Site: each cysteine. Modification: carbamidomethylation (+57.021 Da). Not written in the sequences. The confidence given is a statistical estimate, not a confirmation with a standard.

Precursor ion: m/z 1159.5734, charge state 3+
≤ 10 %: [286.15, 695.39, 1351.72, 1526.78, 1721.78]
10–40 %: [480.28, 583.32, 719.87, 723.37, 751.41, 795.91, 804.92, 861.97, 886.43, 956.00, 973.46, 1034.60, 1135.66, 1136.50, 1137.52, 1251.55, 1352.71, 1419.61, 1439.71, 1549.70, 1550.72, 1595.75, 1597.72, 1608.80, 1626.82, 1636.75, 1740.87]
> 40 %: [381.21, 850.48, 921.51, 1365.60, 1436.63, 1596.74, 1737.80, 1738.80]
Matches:
1. ERPSLPAVALTTDSSTITSIANDYSYNEVFSK [99%]
Error: -0.3 ppm
Explained intensity: 76%
Backbone bonds with an ion: 21 of 31
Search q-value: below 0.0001
Source protein: Phosphoheptose isomerase (gmhA, Q9HVZ0)
Location: 72-103
Taxon: Pseudomonas aeruginosa
Observed mass: 3475.698 Da
Ions assigned:
* 286.15 = b2
* 381.21 = y3
* 480.28 = y4
* 583.32 = b5
* 719.87 = b14++
* 723.37 = y6
* 751.41 = b7
* 804.92 = b16-H2O++
* 850.48 = b8
* 861.97 = b17-NH3++
* 886.43 = y7
* 921.51 = b9
* 956.00 = b19-NH3++
* 973.46 = y8
* 1034.60 = b10
* 1135.66 = b11
* 1251.55 = y10
* 1351.72 = b13
* 1365.60 = y11
* 1419.61 = y12-NH3
* 1436.63 = y12
* 1549.70 = y13
* 1608.80 = b16-H2O
* 1626.82 = b16
* 1636.75 = y14
* 1737.80 = y15
* 1738.80 = y15 iso1

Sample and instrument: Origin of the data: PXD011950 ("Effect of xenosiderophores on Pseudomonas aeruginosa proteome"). Sample organism: Pseudomonas aeruginosa PAO1. Sample conditions: strain: PAO1; material: cell lysate; medium: iron-starvation medium. The protease used was trypsin. Data acquired on Q Exactive.